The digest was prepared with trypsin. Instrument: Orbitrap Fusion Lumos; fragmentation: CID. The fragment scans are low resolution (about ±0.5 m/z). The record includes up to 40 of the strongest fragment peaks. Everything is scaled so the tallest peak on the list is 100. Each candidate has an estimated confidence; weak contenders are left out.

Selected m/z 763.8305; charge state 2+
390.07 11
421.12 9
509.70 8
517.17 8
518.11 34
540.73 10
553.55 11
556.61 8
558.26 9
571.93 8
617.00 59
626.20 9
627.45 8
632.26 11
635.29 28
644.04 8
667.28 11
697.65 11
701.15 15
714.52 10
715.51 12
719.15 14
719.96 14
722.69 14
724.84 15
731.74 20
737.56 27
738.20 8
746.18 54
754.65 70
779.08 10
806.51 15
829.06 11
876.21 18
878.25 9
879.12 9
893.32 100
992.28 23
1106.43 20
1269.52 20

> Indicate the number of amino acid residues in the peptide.
Residues: 13.

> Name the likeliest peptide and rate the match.
QEYNVNM(+15.99)NGANEK (0.99)

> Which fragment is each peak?
* 390.07 = y3 or y7++
* 421.12 = b3
* 517.17 = b4-H2O
* 518.11 = y5 or b4-NH3
* 632.26 = y6
* 635.29 = y11++
* 754.65 = prec-H2O++
* 878.25 = b7-NH3
* 893.32 = y8
* 992.28 = b8-NH3 or y9
* 1106.43 = y10
* 1269.52 = y11